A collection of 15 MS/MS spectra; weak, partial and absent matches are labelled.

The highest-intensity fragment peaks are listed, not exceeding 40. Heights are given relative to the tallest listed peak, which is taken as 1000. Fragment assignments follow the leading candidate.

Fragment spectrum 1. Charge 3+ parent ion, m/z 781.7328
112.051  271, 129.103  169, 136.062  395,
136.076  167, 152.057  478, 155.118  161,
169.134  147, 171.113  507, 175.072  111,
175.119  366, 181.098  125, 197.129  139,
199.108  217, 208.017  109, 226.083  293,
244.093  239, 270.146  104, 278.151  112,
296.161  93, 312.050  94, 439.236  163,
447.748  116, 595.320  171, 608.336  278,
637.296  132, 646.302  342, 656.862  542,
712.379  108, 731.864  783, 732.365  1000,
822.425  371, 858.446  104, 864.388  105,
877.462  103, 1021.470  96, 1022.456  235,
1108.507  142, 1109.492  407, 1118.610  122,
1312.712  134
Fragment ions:
- y13 2+, 656.862
- a2, 171.113
- y8, 822.425
- y1, 175.119
- y12 2+, 608.336
- b2, 199.108
- y13, 1312.712
- b2-H2O, 181.098
- y11, 1118.610
- b3-H2O, 278.151
- internal PTA, 270.146
- b3, 296.161
Best hit: TPPVVAST(ph)PTPPPAKPTAPSHGR - 35%; or TPPVVASTPT(ph)PPPAKPTAPSHGR - 25%; or TPPVVAS(ph)TPTPPPAKPTAPSHGR - 25%

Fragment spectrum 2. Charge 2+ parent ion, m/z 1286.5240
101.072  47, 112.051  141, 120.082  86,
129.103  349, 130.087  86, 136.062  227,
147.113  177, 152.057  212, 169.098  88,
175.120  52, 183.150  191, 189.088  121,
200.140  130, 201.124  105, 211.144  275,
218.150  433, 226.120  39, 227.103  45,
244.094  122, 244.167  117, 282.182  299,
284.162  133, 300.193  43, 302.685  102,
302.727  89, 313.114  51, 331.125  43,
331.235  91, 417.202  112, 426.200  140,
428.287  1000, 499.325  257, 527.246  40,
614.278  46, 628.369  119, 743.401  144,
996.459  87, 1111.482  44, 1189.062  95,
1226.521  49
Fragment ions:
- y4, 428.287
- y2, 218.150
- y1-H2O, 129.103
- internal APL, 282.182
- internal PL, 211.144
- y5, 499.325
- internal PL-CO, 183.150
- y1, 147.113
- y7, 743.401
- b3-H2O, 284.162
- y2-H2O, 200.140
- internal DQ, 244.094
- b2, 189.088
- y6, 628.369
- b4, 417.202
- y2-NH3, 201.124
- y3, 331.235
- internal AP, 169.098
- y1-NH3, 130.087
- imm Q, 101.072
- b6-H3PO4, 614.278
- b5-H2O, 527.246
Best hit: TSIDQS(ph)INYKDDS(ph)SDDEAPLAK - 35%; or TSIDQS(ph)INYKDDSS(ph)DDEAPLAK - 15%; or TSIDQSINYKDDS(ph)S(ph)DDEAPLAK - 15%; or TSIDQSINY(ph)KDDS(ph)SDDEAPLAK - 10%

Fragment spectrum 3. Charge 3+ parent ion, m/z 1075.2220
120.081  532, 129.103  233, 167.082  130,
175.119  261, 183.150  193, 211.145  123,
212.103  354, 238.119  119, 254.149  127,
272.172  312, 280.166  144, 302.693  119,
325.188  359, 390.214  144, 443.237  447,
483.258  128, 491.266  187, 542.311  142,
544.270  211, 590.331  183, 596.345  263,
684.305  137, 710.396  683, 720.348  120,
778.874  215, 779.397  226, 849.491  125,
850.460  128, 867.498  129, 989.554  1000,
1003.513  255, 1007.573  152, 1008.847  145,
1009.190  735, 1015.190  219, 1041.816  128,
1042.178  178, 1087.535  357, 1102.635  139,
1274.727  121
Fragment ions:
- y10-H3PO4, 989.554
- y7, 710.396
- y4, 443.237
- internal PNI, 325.188
- y10, 1087.535
- internal PN, 212.103
- y2, 272.172
- b6, 596.345
- y1, 175.119
- y10 2+, 544.270
- internal LP-CO, 183.150
- y8-H3PO4 2+, 390.214
- y5, 542.311
- y11-H3PO4, 1102.635
- b9, 867.498
- b9-NH3, 850.460
- b5, 483.258
- b3-H2O, 254.149
- b9-H2O, 849.491
- internal LP, 211.145
- y13-H3PO4, 1274.727
Best hit: VATPNISALPLS(ph)PGSPGIVTAIPLS(ph)PAVGNPR - 50%; or VATPNISALPLSPGS(ph)PGIVTAIPLS(ph)PAVGNPR - 35%

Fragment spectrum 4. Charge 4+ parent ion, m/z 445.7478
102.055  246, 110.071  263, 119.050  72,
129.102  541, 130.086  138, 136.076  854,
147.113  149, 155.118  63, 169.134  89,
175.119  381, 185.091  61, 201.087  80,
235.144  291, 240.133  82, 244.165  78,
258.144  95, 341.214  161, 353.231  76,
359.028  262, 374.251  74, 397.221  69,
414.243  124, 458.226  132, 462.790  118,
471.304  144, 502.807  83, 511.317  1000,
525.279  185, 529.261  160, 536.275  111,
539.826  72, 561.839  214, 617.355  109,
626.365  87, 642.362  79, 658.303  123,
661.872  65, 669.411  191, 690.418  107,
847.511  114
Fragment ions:
- y9 2+, 511.317
- y1, 175.119
- imm E, 102.055
- y10 2+, 561.839
- y6, 669.411
- y9 3+, 341.214
- b5, 529.261
- y4, 471.304
- b4, 458.226
- b6, 658.303
- y8 2+, 462.790
- y11-H2O 2+, 617.355
- b2, 258.144
- y11 2+, 626.365
- y9-NH3 2+, 502.807
- b2-H2O, 240.133
- internal EA, 201.087
- internal PVR, 353.231
- y3, 374.251
- b3-H2O 2+, 185.091
Best hit: KEEAAETPVRPTPAKR - 99%

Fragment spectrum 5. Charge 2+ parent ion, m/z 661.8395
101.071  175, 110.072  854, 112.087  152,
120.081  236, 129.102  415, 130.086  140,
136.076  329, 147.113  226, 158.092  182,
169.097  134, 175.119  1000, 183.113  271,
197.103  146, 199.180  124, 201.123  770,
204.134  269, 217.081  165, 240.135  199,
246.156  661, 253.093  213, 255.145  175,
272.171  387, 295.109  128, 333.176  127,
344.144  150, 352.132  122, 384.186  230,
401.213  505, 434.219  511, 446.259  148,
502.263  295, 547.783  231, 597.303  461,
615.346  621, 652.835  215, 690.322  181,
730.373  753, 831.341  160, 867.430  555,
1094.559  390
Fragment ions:
- y1, 175.119
- imm H, 110.072
- a2, 201.123
- y6, 730.373
- y5, 615.346
- y7, 867.430
- y7 2+, 434.219
- y3, 401.213
- y10, 1094.559
- y4, 502.263
- y10 2+, 547.783
- y3-NH3, 384.186
- prec-H2O 2+, 652.835
- internal HD, 253.093
- y1-NH3, 158.092
- b7-H2O, 690.322
- imm R-NH3, 112.087
Best hit: EVGGLHDLTPER - 99%

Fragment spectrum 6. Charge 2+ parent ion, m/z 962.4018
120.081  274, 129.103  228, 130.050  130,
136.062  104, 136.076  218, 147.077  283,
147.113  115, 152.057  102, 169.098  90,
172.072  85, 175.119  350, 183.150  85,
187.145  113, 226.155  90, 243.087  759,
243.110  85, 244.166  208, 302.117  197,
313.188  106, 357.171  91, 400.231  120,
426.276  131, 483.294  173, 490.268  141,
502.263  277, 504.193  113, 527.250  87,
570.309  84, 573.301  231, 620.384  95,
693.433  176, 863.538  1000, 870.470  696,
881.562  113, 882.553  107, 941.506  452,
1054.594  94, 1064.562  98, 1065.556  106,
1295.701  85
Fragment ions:
- y8, 870.470
- y9, 941.506
- y1, 175.119
- y4, 502.263
- y5, 573.301
- b3-H3PO4, 302.117
- b5-H3PO4, 504.193
- y10, 1054.594
- y13-H3PO4, 1295.701
Best hit: TMS(ph)MAS(ph)TIAPSIAPTER - 45%; or T(ph)MSMAS(ph)TIAPSIAPTER - 40%; or TMS(ph)MAST(ph)IAPSIAPTER - 10%; or T(ph)MSMAST(ph)IAPSIAPTER - 10%

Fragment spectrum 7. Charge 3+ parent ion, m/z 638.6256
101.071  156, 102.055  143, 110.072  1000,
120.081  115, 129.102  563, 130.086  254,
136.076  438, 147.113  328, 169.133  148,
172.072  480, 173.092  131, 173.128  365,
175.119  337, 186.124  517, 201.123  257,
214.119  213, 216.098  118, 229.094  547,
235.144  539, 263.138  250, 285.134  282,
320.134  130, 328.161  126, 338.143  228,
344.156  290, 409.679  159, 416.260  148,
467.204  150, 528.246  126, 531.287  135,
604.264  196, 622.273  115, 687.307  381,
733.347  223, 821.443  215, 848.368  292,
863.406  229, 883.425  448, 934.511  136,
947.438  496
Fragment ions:
- imm H, 110.072
- y1-H2O, 129.102
- y8-NH3, 947.438
- imm Y, 136.076
- y1, 147.113
- y1-NH3, 130.086
- y7, 863.406
- b3, 338.143
- b5-H2O, 604.264
- b7-H2O 2+, 409.679
- b4-H2O, 467.204
- a1, 102.055
- a2, 173.092
- b3-H2O, 320.134
- y4, 528.246
- imm F, 120.081
- b5, 622.273
Best hit: EAHFHVDNTPTHSYMK - 90%

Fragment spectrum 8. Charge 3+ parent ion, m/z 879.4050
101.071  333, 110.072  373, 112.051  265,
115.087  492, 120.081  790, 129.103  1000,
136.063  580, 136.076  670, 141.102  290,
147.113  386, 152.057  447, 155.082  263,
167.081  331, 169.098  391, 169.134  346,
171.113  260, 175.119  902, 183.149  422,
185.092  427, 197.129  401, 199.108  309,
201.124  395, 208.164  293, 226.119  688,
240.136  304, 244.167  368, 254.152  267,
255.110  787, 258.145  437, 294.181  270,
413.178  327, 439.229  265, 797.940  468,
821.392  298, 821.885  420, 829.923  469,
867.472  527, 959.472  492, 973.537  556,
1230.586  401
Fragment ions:
- y1, 175.119
- imm F, 120.081
- b3-H3PO4, 255.110
- y8, 959.472
- internal ASV, 258.145
- y15 2+, 821.885
- y11, 1230.586
- imm H, 110.072
- imm Q, 101.071
- internal PSNN, 413.178
- internal ASV-H2O, 240.136
- b5-H3PO4, 439.229
Best hit: GNT(ph)LASIASVPSNNPSSPTQSHFSR - 50%; or GNTLAS(ph)IASVPSNNPSSPTQSHFSR - 20%; or GNTLASIAS(ph)VPSNNPSSPTQSHFSR - 15%

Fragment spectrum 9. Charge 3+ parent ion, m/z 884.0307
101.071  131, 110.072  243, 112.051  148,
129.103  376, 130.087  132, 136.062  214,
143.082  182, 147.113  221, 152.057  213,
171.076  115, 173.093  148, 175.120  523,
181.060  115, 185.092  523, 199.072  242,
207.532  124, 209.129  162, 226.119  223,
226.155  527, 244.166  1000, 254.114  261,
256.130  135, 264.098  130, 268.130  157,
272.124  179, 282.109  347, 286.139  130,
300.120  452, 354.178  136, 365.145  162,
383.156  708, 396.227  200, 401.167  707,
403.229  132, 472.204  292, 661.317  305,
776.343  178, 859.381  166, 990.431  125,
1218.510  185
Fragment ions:
- b4-H2O, 401.167
- y1, 175.120
- b3-H2O, 300.120
- y5, 661.317
- b5-H2O, 472.204
- imm H, 110.072
- b2-H2O, 199.072
- y10-H3PO4, 1218.510
- y6, 776.343
- y7-H3PO4, 859.381
- y3, 403.229
- y8-H3PO4, 990.431
Best hit: (ac)-SSTTATTTTTTTHNNMT(ph)DEELDR - 90%

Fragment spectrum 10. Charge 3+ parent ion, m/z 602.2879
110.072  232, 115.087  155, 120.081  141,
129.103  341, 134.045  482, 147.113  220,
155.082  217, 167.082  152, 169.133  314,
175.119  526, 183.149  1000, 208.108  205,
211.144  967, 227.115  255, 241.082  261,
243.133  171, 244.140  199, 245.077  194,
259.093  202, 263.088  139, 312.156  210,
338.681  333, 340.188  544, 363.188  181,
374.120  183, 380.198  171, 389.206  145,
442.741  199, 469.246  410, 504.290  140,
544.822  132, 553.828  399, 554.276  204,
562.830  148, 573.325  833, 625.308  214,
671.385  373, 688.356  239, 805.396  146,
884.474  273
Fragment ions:
- y5, 573.325
- y1-H2O, 129.103
- y8, 884.474
- b2-NH3, 227.115
- y6, 688.356
- y1, 147.113
- b6-H3PO4, 625.308
- internal PVD, 312.156
- y8 2+, 442.741
- b2, 244.140
- y3, 363.188
Best hit: SRPQSS(ph)PTPVDPLSEK - 65%; or SRPQS(ph)SPTPVDPLSEK - 20%; or SRPQSSPT(ph)PVDPLSEK - 15%

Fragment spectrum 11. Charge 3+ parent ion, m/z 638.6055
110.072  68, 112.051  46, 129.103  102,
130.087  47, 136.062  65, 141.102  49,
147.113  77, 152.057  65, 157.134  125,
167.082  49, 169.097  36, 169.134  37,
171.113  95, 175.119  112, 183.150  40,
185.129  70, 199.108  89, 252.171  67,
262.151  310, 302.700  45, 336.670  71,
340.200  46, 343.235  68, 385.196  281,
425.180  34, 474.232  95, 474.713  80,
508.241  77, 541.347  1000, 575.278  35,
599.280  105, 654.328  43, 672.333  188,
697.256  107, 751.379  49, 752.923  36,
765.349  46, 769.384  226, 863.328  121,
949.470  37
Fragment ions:
- y2, 262.151
- y7 2+, 385.196
- y7, 769.384
- y6, 672.333
- internal IA-CO, 157.134
- b9-H3PO4, 863.328
- y1, 175.119
- b7, 697.256
- b7-H3PO4, 599.280
- internal PT-CO, 171.113
- y4, 474.232
- internal PT, 199.108
- internal PPTPD, 508.241
- y6 2+, 336.670
- internal IA, 185.129
- internal AP-CO, 141.102
- y7-H2O, 751.379
- internal AP, 169.097
- y5, 575.278
Best hit: KDS(ph)TGGAPS(ph)IAPPTPDSR - 55%; or KDST(ph)GGAPS(ph)IAPPTPDSR - 35%

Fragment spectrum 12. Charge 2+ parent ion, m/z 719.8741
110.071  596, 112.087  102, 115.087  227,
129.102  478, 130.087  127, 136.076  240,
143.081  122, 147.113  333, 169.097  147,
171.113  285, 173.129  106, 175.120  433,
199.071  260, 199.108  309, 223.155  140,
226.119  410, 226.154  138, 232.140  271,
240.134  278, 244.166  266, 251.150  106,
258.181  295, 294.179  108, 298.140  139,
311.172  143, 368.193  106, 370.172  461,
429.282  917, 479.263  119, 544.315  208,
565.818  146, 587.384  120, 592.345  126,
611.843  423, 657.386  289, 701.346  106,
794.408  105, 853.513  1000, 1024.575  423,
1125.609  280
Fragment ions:
- y8, 853.513
- y4, 429.282
- y1-H2O, 129.102
- internal PTGN, 370.172
- y10, 1024.575
- y12 2+, 611.843
- y1, 147.113
- internal PT, 199.108
- y2-NH3, 258.181
- y6, 657.386
- internal PT-CO, 171.113
- y11, 1125.609
- b2-H2O, 199.071
- y5, 544.315
- internal NPV, 311.172
- internal PK, 226.154
- y1-NH3, 130.087
- internal GNPV, 368.193
Best hit: (ac)-SSPTGNPVLDGPKK - 90%

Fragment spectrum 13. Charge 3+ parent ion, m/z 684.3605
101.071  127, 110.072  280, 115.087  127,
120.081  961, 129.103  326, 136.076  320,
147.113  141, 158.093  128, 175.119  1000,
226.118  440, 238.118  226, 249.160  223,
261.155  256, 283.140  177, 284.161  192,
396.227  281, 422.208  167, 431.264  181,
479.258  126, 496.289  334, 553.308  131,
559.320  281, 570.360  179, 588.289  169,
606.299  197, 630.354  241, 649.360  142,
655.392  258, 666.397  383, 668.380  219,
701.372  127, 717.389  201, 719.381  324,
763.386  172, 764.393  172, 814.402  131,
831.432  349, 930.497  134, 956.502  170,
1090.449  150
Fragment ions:
- imm F, 120.081
- internal APG, 226.118
- y9, 831.432
- y1-H2O, 129.103
- b7, 719.381
- y6, 559.320
- imm H, 110.072
- y2, 261.155
- y7, 630.354
- y8, 717.389
- internal PAQHTA, 606.299
- y4, 431.264
- b10-H2O, 956.502
- y1, 147.113
- y10, 930.497
- y9-NH3, 814.402
- b7-H2O, 701.372
- imm Q, 101.071
Best hit: IPAQHTAPGTFVNSAGAGLNK - 90%

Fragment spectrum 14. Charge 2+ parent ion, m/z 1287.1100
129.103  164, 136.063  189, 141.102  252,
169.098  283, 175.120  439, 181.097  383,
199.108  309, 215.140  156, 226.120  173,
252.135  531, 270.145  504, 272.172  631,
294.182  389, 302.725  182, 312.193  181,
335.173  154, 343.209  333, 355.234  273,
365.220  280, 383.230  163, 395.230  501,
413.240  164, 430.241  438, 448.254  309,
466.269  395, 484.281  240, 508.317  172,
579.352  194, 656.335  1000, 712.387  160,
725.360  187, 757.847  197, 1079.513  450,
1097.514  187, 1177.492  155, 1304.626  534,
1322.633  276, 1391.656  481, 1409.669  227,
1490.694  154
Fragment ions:
- y6, 656.335
- y2, 272.172
- y12-H3PO4, 1304.626
- b3-H2O, 252.135
- b3, 270.145
- y13-H3PO4, 1391.656
- y10-H3PO4, 1079.513
- y1, 175.120
- y4, 430.241
- b5-H2O, 466.269
- internal PTI-H2O, 294.182
- internal PT-H2O, 181.097
- y3, 343.209
- internal PT, 199.108
- b2, 169.098
- b4-H2O, 365.220
- a4, 355.234
- a2, 141.102
- b5, 484.281
- b6-H2O, 579.352
- y7-H3PO4, 725.360
- internal PTI, 312.193
- internal PQ, 226.120
- internal PTIT, 413.240
- b4, 383.230
- b7, 712.387
- internal TI, 215.140
- y10, 1177.492
Best hit: APTITIDTTAVSPQPQES(ph)PESAPR - 99%

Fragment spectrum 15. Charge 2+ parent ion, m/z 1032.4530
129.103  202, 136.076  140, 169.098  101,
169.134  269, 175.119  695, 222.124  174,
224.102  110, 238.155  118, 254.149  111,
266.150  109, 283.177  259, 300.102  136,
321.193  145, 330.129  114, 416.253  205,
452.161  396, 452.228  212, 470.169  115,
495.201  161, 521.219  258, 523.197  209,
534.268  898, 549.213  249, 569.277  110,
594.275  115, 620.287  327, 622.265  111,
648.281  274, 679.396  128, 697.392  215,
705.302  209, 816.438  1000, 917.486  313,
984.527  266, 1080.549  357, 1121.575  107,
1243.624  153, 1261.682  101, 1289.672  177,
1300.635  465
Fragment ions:
- y7, 816.438
- y4, 534.268
- y1, 175.119
- y11, 1300.635
- y9, 1080.549
- y8, 917.486
- internal PGK, 283.177
- y10, 1243.624
- imm Y, 136.076
- b3, 300.102
- b5-H3PO4, 470.169
- internal PVG, 254.149
Best hit: (pyro)-QGMTS(ph)PVGYYTPGKPFDR - 70%; or (pyro)-QGMT(ph)SPVGYYTPGKPFDR - 30%

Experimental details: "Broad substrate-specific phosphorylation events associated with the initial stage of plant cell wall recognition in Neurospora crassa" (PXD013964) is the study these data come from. Organism(s): Neurospora crassa. Digestion: trypsin. What were the spectra measured on? Q Exactive.